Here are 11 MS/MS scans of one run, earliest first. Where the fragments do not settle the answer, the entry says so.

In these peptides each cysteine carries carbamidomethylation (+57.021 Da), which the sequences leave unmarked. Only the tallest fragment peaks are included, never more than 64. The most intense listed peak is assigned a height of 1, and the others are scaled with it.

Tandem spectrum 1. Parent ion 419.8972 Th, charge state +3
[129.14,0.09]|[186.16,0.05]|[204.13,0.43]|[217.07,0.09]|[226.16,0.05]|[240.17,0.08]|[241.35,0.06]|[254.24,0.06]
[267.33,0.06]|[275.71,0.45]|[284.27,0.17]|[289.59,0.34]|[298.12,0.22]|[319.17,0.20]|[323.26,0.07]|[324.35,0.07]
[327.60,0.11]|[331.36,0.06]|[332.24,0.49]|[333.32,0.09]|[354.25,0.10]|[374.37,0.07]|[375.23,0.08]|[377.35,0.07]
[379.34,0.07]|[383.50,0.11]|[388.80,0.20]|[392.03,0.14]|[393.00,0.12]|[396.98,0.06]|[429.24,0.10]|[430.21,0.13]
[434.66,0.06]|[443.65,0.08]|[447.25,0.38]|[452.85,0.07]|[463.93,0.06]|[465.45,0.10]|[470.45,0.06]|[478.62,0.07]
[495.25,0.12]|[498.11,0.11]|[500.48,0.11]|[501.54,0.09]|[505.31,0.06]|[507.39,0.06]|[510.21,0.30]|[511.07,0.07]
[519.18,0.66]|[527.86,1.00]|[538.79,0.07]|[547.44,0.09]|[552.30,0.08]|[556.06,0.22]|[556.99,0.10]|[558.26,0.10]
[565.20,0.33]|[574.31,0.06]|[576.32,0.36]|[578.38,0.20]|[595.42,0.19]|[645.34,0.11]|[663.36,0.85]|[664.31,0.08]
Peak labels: 204.13 [y2 +GK]; 319.17 [y3 +N(deam)]; 447.25 [y4 +Q]; 576.32 [y5 +E]; 663.36 [y6 +S]; 332.24 [y6²⁺]; 388.80 [y7²⁺ +L]; 565.20 [y11²⁺]; 595.42 [b6]; 470.45 [b9²⁺ +SEQ]; 527.86 [b10²⁺ +N(deam)]; 186.16 [y2-H2O]; 429.24 [y4-H2O]; 430.21 [y4-NH3]; 558.26 [y5-H2O]; 645.34 [y6-H2O]; 240.17 [b2-NH3]; 547.44 [b11-H2O²⁺]; 129.14 [y1-H2O or b2²⁺]; 664.31 [y6 isotope]
ID: KKAPGLSEQN(deam)GK (near certain)
Calculated mass: 1256.6725 Da; Bond coverage: 7 of 11; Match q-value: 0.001; Measured neutral mass: 1256.670 Da

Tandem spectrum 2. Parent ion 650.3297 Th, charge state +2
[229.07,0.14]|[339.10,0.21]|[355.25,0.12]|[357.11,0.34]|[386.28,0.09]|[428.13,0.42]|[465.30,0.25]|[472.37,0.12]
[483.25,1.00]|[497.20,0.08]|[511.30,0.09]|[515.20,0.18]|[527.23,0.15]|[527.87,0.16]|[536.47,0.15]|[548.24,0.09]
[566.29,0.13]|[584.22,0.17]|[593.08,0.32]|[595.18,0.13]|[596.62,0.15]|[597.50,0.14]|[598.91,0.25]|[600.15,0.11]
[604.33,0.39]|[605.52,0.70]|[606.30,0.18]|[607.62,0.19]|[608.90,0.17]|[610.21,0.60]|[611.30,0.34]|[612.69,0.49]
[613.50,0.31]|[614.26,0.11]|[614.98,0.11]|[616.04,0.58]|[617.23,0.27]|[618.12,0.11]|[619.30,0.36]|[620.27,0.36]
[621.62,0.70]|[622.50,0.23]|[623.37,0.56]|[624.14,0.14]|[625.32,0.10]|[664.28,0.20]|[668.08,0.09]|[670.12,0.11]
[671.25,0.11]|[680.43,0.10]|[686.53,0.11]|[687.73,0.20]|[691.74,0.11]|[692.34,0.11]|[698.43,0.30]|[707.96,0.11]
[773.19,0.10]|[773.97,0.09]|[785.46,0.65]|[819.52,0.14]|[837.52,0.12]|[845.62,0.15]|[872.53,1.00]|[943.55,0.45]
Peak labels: 386.28 [y4]; 483.25 [y5 +P]; 698.43 [y7 +SK]; 785.46 [y8 +S]; 872.53 [y9 +S]; 943.55 [y10 +A]; 472.37 [y10²⁺]; 536.47 [y11²⁺ +Q]; 229.07 [b2 +(fo)-AE]; 357.11 [b3 +Q]; 428.13 [b4 +A]; 515.20 [b5 +S]; 465.30 [y5-H2O]; 680.43 [y7-H2O]; 339.10 [b3-H2O]; 497.20 [b5-H2O]; 584.22 [b6-H2O]; 671.25 [b7-H2O]
ID: (fo)-AEQASSSKPPAAK (toss-up)
Measured neutral mass: 1298.645 Da

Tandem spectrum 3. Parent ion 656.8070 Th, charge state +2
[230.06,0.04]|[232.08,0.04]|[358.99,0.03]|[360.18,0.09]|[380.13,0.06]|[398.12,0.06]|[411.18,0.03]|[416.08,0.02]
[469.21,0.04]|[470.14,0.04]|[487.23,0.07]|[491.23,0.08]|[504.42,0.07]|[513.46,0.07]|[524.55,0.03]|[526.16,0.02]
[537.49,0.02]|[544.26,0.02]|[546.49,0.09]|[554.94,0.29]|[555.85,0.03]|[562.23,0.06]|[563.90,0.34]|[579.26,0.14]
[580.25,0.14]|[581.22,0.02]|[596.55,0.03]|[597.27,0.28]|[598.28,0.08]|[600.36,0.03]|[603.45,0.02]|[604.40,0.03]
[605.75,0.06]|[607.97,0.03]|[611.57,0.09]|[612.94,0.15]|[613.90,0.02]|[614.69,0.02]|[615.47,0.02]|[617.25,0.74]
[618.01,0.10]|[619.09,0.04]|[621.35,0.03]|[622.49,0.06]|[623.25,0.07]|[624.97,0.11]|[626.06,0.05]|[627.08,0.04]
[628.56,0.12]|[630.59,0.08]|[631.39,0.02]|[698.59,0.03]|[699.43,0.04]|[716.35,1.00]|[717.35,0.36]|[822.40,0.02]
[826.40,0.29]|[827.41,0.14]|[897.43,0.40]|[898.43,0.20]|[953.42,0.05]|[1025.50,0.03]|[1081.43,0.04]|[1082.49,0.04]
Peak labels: none
ID: none found
Measured neutral mass: 1311.599 Da

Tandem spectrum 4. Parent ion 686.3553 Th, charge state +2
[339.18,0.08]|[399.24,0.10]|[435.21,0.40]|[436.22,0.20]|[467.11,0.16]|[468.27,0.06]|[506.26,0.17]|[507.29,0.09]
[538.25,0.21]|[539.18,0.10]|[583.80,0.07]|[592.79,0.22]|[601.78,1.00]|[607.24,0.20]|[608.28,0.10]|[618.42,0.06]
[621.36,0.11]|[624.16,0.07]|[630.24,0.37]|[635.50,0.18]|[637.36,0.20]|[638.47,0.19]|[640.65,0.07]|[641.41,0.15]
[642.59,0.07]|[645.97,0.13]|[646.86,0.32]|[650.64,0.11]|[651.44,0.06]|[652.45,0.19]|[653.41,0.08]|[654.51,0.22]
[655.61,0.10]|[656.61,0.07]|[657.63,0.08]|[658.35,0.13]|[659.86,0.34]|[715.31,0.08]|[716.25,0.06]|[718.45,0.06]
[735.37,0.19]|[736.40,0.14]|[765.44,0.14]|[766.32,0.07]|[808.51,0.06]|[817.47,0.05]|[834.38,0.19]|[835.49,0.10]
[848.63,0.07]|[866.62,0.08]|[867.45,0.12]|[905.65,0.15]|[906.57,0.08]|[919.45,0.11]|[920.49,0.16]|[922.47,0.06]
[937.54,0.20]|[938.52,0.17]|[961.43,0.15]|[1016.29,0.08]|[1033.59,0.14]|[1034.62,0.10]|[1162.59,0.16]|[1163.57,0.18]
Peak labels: 435.21 [y3 +PYR]; 506.26 [y4 +A]; 607.24 [y5 +T]; 735.37 [y6 +Q]; 834.38 [y7 +V]; 1033.59 [y9 +QA]; 339.18 [b3 +QVE(-h2o)]; 467.11 [b4 +Q]; 538.25 [b5 +A]; 637.36 [b6 +V]; 765.44 [b7 +Q]; 937.54 [b9 +TA]; 718.45 [y6-NH3]; 817.47 [y7-NH3]; 919.45 [b9-H2O]; 920.49 [b9-NH3]; 468.27 [b4 isotope]; 539.18 [b5 isotope]; 608.28 [y5 isotope]; 766.32 [b7 isotope]; 835.49 [y7 isotope]; 1034.62 [y9 isotope]
ID: QVE(-h2o)QAVQTAPYR (likely)
Measured neutral mass: 1370.696 Da

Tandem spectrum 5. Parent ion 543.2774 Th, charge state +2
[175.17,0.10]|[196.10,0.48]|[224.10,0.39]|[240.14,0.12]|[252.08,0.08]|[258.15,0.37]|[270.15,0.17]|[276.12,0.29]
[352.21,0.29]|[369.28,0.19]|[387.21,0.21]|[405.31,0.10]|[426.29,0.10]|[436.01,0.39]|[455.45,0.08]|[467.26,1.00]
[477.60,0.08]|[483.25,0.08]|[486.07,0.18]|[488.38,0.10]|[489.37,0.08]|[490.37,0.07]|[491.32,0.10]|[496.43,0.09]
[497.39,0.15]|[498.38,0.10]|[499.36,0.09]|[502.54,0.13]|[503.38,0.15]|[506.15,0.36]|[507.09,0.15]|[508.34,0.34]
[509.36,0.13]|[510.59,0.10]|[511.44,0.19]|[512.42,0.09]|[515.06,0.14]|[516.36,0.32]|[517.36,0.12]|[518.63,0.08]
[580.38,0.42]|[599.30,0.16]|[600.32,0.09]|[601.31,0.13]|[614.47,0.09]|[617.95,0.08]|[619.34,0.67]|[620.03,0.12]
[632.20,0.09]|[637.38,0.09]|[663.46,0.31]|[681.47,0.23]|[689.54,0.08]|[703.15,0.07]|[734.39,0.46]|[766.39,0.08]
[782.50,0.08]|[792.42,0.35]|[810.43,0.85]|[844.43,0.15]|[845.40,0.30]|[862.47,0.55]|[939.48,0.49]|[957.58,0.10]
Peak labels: none
ID: not identified
Measured neutral mass: 1084.540 Da

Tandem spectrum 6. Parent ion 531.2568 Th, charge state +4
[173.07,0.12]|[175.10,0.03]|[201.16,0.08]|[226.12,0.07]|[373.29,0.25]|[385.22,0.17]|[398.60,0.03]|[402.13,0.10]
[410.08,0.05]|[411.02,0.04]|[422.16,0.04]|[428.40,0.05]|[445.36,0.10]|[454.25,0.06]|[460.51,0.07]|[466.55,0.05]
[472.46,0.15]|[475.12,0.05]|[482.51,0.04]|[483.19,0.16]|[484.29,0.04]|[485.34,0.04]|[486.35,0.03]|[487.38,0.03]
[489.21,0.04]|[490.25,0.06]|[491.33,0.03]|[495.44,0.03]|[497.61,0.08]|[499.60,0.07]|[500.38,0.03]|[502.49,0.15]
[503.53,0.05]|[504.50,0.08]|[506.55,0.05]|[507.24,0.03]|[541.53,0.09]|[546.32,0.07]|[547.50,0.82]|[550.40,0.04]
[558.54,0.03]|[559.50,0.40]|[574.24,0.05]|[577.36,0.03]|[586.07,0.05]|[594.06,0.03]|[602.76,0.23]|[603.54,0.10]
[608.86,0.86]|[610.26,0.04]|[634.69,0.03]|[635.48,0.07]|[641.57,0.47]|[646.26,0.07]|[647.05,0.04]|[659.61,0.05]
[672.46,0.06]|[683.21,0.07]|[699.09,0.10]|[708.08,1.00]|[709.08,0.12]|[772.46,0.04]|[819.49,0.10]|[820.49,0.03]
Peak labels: 175.10 [y1 +R]; 559.50 [y10²⁺]; 373.29 [y10³⁺]; 708.08 [y13²⁺ +PLS]; 472.46 [y13³⁺]; 547.50 [y15³⁺ +PK]; 641.57 [y17³⁺ +S(ph)D]; 201.16 [b2 +SL]; 483.19 [b4 +S(ph)D]; 485.34 [y4-H2O]; 699.09 [y13-H2O²⁺]; 608.86 [y17-H3PO4³⁺]; 385.22 [b4-H3PO4]; 610.26 [b6-H3PO4]; 454.25 [b9-H3PO4²⁺]; 173.07 [a2]; 602.76 [y11²⁺ or b11²⁺]; 484.29 [b4 isotope]
ID: SLS(ph)DPKPLSPTAEESAKER (likely) / S(ph)LSDPKPLSPTAEESAKER (long shot) / SLSDPKPLS(ph)PTAEESAKER (long shot)
Measured neutral mass: 2120.998 Da

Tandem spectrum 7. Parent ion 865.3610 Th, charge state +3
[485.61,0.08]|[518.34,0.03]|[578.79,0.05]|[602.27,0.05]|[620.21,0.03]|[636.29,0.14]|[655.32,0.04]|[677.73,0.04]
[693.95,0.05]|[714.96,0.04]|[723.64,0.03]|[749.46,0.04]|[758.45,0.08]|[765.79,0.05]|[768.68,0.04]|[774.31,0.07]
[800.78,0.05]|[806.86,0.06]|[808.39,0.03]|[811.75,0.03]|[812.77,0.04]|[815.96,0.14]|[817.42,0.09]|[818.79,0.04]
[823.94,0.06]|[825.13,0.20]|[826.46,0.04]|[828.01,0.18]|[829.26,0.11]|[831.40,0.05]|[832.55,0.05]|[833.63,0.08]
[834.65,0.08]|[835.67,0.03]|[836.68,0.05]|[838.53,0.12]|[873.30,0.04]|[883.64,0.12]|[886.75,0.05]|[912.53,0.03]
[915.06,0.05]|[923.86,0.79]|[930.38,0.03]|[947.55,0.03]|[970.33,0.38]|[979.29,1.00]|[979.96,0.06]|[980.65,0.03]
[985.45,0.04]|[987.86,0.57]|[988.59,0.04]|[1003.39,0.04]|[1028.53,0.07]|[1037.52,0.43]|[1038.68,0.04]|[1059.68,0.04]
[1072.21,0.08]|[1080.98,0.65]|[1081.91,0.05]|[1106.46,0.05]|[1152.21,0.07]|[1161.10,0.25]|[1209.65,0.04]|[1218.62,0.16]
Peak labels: 655.32 [y5]; 636.29 [y10²⁺]; 693.95 [y11²⁺ +D]; 758.45 [y12²⁺ +E]; 815.96 [y13²⁺ +D]; 923.86 [y15²⁺ +TD]; 987.86 [y16²⁺ +Q]; 1037.52 [y17²⁺ +V]; 1080.98 [y18²⁺ +S]; 1161.10 [y19²⁺ +C]; 1218.62 [y20²⁺ +D]; 620.21 [b6]; 602.27 [b6-H2O]; 970.33 [b17²⁺ or y7]
ID: SADCSVQTDDEDN(deam)ADWEQPVRR (very likely)
Calculated mass: 2593.0623 Da; Bond coverage: 11 of 21; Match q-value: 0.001; Measured neutral mass: 2593.061 Da

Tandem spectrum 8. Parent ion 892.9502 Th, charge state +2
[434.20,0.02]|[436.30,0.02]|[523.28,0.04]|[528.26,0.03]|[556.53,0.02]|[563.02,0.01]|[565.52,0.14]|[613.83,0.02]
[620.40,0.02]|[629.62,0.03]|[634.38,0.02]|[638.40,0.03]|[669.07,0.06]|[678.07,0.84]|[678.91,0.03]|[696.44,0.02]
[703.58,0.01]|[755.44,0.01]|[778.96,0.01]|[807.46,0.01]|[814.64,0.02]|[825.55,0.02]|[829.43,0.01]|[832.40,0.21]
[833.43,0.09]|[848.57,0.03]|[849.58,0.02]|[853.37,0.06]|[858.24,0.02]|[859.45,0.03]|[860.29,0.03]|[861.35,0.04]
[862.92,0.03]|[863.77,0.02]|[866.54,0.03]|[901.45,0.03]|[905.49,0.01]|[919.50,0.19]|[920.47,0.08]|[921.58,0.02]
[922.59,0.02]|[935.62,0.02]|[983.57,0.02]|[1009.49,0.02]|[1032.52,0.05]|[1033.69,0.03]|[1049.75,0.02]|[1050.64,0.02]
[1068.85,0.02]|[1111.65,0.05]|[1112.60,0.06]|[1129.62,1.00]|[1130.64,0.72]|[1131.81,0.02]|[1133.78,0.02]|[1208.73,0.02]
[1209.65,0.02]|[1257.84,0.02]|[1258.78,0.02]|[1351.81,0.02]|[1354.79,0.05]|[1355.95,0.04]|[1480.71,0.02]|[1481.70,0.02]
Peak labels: 634.38 [y6]; 832.40 [y8 +PT]; 919.50 [y9 +S]; 1129.62 [y11 +PL]; 565.52 [y11²⁺]; 1257.84 [y12 +K]; 629.62 [y12²⁺]; 1354.79 [y13 +P]; 678.07 [y13²⁺]; 528.26 [b5]; 866.54 [b8 +KPL]; 1480.71 [b14]; 901.45 [y9-H2O]; 1111.65 [y11-H2O]; 1112.60 [y11-NH3]; 638.40 [b6-H2O]; 848.57 [b8-H2O]; 833.43 [y8 isotope]; 849.58 [b8-H2O isotope]; 920.47 [y9 isotope]; 1130.64 [y11 isotope]; 1258.78 [y12 isotope]; 1355.95 [y13 isotope]
ID: (fo)-SLSDPKPLSPTAEESAK (very likely)
Calculated mass: 1783.8840 Da; Bond coverage: 7 of 16; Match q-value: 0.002; Measured neutral mass: 1783.886 Da

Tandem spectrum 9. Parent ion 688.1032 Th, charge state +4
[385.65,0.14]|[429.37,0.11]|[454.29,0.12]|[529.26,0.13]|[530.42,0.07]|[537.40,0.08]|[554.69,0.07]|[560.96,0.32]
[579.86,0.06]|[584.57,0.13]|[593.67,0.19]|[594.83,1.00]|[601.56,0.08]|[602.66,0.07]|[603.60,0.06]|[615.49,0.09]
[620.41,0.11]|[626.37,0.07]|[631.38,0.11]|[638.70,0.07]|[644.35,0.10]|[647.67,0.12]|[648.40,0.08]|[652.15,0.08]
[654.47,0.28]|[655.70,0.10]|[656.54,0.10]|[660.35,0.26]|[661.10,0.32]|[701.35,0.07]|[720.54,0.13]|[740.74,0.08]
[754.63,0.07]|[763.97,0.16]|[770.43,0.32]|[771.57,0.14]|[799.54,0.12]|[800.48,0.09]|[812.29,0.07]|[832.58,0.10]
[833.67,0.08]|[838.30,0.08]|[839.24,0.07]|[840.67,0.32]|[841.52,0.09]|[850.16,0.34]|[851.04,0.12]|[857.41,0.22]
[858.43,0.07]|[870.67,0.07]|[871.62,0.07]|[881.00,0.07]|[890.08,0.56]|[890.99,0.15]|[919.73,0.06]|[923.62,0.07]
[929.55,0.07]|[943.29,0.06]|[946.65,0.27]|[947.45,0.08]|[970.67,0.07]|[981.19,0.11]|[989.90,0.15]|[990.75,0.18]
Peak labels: 529.26 [y5]; 770.43 [y8 +PGS]; 857.41 [y9 +S]; 429.37 [y9²⁺]; 970.67 [y10 +I]; 799.54 [b8]; 840.67 [b17²⁺]; 890.08 [b18²⁺ +V]; 946.65 [b19²⁺ +I]; 989.90 [b20²⁺ +S]; 981.19 [b20-H2O²⁺]; 771.57 [y8 isotope]; 858.43 [y9 isotope]
ID: HPGAHQGNLASSLHSNAVISPGSPSLGR as its M+1 isotope (likely) / HPGAHQGN(deam)LASSLHSNAVISPGSPSLGR (long shot)
Measured neutral mass: 2748.384 Da (M+1 peak)

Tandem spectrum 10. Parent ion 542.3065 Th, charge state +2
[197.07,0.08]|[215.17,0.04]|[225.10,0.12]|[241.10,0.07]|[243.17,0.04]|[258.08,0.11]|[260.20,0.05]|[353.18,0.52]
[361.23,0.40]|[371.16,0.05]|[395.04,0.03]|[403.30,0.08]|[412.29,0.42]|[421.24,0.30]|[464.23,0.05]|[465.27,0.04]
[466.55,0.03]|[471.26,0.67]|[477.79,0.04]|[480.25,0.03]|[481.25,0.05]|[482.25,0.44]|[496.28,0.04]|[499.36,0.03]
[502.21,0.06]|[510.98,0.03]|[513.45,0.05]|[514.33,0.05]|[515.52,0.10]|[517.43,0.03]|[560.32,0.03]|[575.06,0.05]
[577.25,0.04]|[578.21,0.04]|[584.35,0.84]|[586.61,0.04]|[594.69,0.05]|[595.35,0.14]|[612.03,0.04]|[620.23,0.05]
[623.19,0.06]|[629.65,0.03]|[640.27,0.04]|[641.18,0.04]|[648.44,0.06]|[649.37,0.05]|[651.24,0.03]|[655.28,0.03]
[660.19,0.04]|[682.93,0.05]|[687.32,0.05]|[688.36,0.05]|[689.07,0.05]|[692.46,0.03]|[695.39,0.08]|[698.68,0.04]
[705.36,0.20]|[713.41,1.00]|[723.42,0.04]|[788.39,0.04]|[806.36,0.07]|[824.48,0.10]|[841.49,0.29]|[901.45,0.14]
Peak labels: 260.20 [y2 +IK]; 361.23 [y3 +T]; 713.41 [y6 +E(-h2o)LQ]; 841.49 [y7 +Q]; 421.24 [y7²⁺]; 371.16 [b3 +ELQ]; 482.25 [b4 +E(-h2o)]; 595.35 [b5 +L]; 723.42 [b6 +Q]; 824.48 [b7 +T]; 412.29 [y7-H2O²⁺]; 225.10 [b2-H2O]; 353.18 [b3-H2O]; 464.23 [b4-H2O]; 577.25 [b5-H2O]; 705.36 [b6-H2O]; 806.36 [b7-H2O]; 215.17 [a2]; 695.39 [y6-H2O or a6]
ID: ELQE(-h2o)LQTIK (very likely)
Calculated mass: 1082.5972 Da; Bond coverage: 6 of 8; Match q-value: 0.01; Measured neutral mass: 1082.598 Da

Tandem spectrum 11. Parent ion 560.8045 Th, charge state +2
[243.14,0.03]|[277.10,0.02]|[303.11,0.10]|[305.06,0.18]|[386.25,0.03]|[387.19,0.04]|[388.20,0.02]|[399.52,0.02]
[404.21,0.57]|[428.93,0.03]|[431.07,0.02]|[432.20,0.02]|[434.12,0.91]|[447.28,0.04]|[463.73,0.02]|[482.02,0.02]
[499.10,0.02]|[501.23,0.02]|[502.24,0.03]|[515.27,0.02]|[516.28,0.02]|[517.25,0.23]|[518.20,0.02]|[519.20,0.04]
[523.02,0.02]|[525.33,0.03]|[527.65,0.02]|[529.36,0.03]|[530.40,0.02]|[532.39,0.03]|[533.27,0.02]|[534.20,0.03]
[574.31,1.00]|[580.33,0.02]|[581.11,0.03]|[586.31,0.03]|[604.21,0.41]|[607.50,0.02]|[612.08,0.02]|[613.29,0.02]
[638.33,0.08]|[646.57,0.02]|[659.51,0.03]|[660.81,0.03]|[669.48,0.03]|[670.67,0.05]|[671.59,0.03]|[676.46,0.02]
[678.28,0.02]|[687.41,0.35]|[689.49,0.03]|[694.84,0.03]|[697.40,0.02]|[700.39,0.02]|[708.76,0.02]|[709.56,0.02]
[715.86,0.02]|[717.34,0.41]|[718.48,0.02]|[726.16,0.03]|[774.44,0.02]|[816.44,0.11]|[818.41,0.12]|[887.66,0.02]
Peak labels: 303.11 [y2 +QR]; 404.21 [y3 +T]; 517.25 [y4 +I]; 574.31 [y5 +G]; 687.41 [y6 +L]; 816.44 [y7 +E]; 305.06 [b2 +(fo)-YL]; 434.12 [b3 +E]; 604.21 [b5 +LG]; 717.34 [b6 +I]; 818.41 [b7 +T]; 386.25 [y3-H2O]; 387.19 [y3-NH3]; 586.31 [b5-H2O]; 277.10 [a2]; 519.20 [a4]; 518.20 [y4 isotope]; 718.48 [b6 isotope]
ID: (fo)-YLELGITQR (very likely)
Calculated mass: 1119.5924 Da; Bond coverage: 6 of 8; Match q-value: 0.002; Measured neutral mass: 1119.594 Da

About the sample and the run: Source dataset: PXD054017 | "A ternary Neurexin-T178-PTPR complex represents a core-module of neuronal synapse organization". Organisms in this study: Mus musculus and Rattus norvegicus. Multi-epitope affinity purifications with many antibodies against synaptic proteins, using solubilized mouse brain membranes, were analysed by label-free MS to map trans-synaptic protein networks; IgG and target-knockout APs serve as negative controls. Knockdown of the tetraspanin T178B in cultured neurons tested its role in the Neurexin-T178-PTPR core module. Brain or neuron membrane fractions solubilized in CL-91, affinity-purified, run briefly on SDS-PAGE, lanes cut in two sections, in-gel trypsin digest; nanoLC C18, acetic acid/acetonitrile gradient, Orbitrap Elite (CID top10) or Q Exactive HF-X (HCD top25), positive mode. Digest: trypsin. The method of fragmentation was CID. Fragment m/z values are accurate only to about 0.5.